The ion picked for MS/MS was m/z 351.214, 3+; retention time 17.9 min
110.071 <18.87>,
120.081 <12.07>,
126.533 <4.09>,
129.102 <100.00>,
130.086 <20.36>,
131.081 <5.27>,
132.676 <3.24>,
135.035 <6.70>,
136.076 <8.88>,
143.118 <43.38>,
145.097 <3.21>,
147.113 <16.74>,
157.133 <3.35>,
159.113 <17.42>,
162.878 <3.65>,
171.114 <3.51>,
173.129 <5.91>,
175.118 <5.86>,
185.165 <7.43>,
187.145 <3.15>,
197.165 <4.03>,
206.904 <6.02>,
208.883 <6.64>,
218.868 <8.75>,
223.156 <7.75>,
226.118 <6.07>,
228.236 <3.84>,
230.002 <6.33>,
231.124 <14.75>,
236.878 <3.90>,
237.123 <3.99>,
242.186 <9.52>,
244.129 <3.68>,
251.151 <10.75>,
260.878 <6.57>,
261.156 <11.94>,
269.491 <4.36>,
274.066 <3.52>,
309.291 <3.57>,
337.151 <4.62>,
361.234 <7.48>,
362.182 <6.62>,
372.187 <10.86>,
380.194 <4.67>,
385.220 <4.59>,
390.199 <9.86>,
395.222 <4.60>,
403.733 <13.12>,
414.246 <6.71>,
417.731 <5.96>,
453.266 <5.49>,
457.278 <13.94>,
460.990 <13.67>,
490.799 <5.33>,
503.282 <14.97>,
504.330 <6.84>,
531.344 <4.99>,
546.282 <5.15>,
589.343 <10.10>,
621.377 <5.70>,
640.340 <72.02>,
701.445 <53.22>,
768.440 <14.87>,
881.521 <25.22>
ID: AVLKHIENK, probability 99%
Mods: none
Monoisotopic mass: 1050.6186 Da
Intensity explained: 53%
Bonds covered: 8 of 8
From protein: Vacuolar protein sorting-associated protein 11 homolog (VPS11, Q9H270)
Residues: 740-748
Taxon: Homo sapiens
Precursor neutral mass: 1050.620 Da
Order not shown by the fragments: none
Annotated peaks:
110.071 <18.87> H immonium,
120.081 <12.07> unknown,
126.533 <4.09> unknown,
129.102 <100.00> y1-H2O,
130.086 <20.36> y1-NH3,
131.081 <5.27> y2 2+,
132.676 <3.24> unknown,
135.035 <6.70> unknown,
136.076 <8.88> unknown,
143.118 <43.38> a2,
145.097 <3.21> unknown,
147.113 <16.74> y1,
157.133 <3.35> unknown,
159.113 <17.42> unknown,
162.878 <3.65> unknown,
171.114 <3.51> b2,
173.129 <5.91> unknown,
175.118 <5.86> unknown,
185.165 <7.43> unknown,
187.145 <3.15> unknown,
197.165 <4.03> unknown,
206.904 <6.02> unknown,
208.883 <6.64> unknown,
218.868 <8.75> unknown,
223.156 <7.75> unknown,
226.118 <6.07> unknown,
228.236 <3.84> unknown,
230.002 <6.33> unknown,
231.124 <14.75> unknown,
236.878 <3.90> unknown,
237.123 <3.99> unknown,
242.186 <9.52> unknown,
244.129 <3.68> y2-NH3,
251.151 <10.75> unknown,
260.878 <6.57> unknown,
261.156 <11.94> y2,
269.491 <4.36> unknown,
274.066 <3.52> unknown,
309.291 <3.57> unknown,
337.151 <4.62> unknown,
361.234 <7.48> unknown,
362.182 <6.62> HIE-H2O internal,
372.187 <10.86> y3-H2O,
380.194 <4.67> HIE internal,
385.220 <4.59> unknown,
390.199 <9.86> y3,
395.222 <4.60> unknown,
403.733 <13.12> unknown,
414.246 <6.71> unknown,
417.731 <5.96> unknown,
453.266 <5.49> b8 2+,
457.278 <13.94> unknown,
460.990 <13.67> unknown,
490.799 <5.33> y8 2+,
503.282 <14.97> y4,
504.330 <6.84> unknown,
531.344 <4.99> b5-H2O,
546.282 <5.15> unknown,
589.343 <10.10> unknown,
621.377 <5.70> unknown,
640.340 <72.02> y5,
701.445 <53.22> unknown,
768.440 <14.87> y6,
881.521 <25.22> y7

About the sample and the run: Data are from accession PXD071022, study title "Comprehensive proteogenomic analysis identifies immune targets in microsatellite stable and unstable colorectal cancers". Source species: Homo sapiens. Sample conditions: material: primary tumor tissue (colon); clinical group: gastrointestinal stromal tumor; extract: HLA class I peptides (W6/32 immunoprecipitation). No digest: the peptides were measured without adding a protease. The mass spectrometer was Orbitrap Ascend.